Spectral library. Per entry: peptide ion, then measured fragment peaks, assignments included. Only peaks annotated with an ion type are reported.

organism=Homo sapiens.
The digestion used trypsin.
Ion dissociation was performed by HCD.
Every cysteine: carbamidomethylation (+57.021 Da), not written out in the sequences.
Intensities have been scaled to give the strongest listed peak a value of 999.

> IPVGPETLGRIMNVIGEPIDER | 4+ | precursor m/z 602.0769
[
- 158.093 | 25 <y1-NH3>
- 159.077 | 35 <int GE-CO>
- 169.134 | 130 <int PV-CO>
- 171.113 | 24 <int LG>
- 175.119 | 260 <y1>
- 183.150 | 294 <a2>
- 187.071 | 144 <int GE>
- 197.129 | 82 <int PV>
- 211.144 | 209 <b2>
- 254.151 | 80 <int PVG>
- 286.152 | 28 <y2-H2O>
- 304.162 | 999 <y2>
- 310.213 | 26 <b3>
- 315.166 | 22 <y5(2+)>
- 326.171 | 85 <int PID>
- 339.239 | 29 <a4>
- 367.234 | 31 <b4>
- 402.166 | 30 <y3-NH3>
- 419.190 | 287 <y3>
- 532.272 | 116 <y4>
- 629.325 | 792 <y5>
- 689.884 | 34 <b13(2+)>
- 694.380 | 31 <b7>
- 815.389 | 484 <y7>
]
Certainty: very high

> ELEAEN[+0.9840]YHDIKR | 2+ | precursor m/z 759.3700
[
- 102.056 | 175 <a1>
- 175.120 | 513 <y1>
- 201.088 | 167 <int EA>
- 215.140 | 689 <a2>
- 225.125 | 304 <b2-H2O>
- 243.135 | 345 <b2>
- 354.167 | 283 <b3-H2O>
- 372.179 | 143 <b3>
- 416.303 | 366 <y3>
- 531.329 | 131 <y4>
- 573.788 | 164 <y9(2+)>
- 638.297 | 83 <y10(2+)>
- 668.390 | 311 <y5>
- 750.361 | 690 <precursor-H2O(2+)>
- 831.455 | 822 <y6>
- 946.479 | 999 <y7>
- 1075.512 | 454 <y8>
- 1146.553 | 430 <y9>
- 1275.602 | 127 <y10>
]
Certainty: very high

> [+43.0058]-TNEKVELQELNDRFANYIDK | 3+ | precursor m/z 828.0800
[
- 241.093 | 389 <b2-H2O>
- 244.129 | 132 <y2-H2O>
- 245.113 | 74 <y2-NH3>
- 259.104 | 80 <b2>
- 262.140 | 999 <y2>
- 357.214 | 77 <y3-H2O>
- 375.223 | 269 <y3>
- 388.145 | 192 <b3>
- 598.286 | 83 <b5-NH3>
- 749.365 | 71 <y12(2+)>
- 813.403 | 139 <y13(2+)>
- 861.424 | 73 <y14-NH3(2+)>
- 869.943 | 195 <y14(2+)>
- 925.955 | 74 <y15-NH3(2+)>
- 934.456 | 356 <y15(2+)>
- 983.994 | 381 <y16(2+)>
- 1048.045 | 140 <y17(2+)>
- 1255.601 | 72 <y10>
- 1368.696 | 87 <y11>
- 1497.718 | 139 <y12>
]
Certainty: very high